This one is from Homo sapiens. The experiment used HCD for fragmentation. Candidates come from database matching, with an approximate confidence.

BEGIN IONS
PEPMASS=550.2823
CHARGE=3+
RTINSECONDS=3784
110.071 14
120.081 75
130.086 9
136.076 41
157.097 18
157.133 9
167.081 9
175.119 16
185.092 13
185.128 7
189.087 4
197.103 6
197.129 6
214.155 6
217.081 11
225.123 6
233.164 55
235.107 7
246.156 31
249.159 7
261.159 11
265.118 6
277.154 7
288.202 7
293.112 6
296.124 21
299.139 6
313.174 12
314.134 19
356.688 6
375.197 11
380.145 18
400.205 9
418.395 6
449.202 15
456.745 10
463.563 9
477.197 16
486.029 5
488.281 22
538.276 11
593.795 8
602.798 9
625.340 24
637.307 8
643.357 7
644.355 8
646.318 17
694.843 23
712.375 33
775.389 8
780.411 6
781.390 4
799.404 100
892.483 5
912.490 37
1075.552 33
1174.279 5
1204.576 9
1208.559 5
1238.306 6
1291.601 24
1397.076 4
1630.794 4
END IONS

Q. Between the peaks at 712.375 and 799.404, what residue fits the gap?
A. Delta = 87.029; match: serine (S) (residue mass 87.032).

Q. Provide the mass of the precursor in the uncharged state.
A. 1647.825 Da, which is the difference m/z − 1.00728 multiplied by 3.

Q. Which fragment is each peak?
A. 799.404 is y(7), 120.081 is imm. F, 233.164 is a(2), 136.076 is imm. Y, 912.490 is y(8), 1075.552 is y(9), 712.375 is y(6), 246.156 is y(2), 625.340 is y(5), 694.843 is y(12)(2+), 488.281 is y(4), 296.124 is internal-PSE-H2O, 314.134 is internal-PSE, 380.145 is internal-SEY, 157.097 is internal-PS-CO, 646.318 is y(11)(2+), 175.119 is y(1), 477.197 is internal-PSEY, 110.071 is imm. H, 185.092 is internal-PS, 313.174 is y(5)(2+), 538.276 is y(9)(2+), 375.197 is y(3), 217.081 is internal-SE, 261.159 is b(2), 456.745 is y(8)(2+), 602.798 is y(10)(2+), 463.563 is y(12)(3+), 167.081 is internal-PS-H2O, 400.205 is y(7)(2+), 593.795 is y(10)-H2O(2+), 637.307 is y(11)-H2O(2+), 249.159 is internal-YL-CO, 277.154 is internal-YL, 356.688 is y(6)(2+), 265.118 is internal-EY-CO, 293.112 is internal-EY, 781.390 is y(7)-H2O, 189.087 is internal-SE-CO

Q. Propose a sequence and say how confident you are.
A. IFPSEYLSSHLEAR
Probability: 99%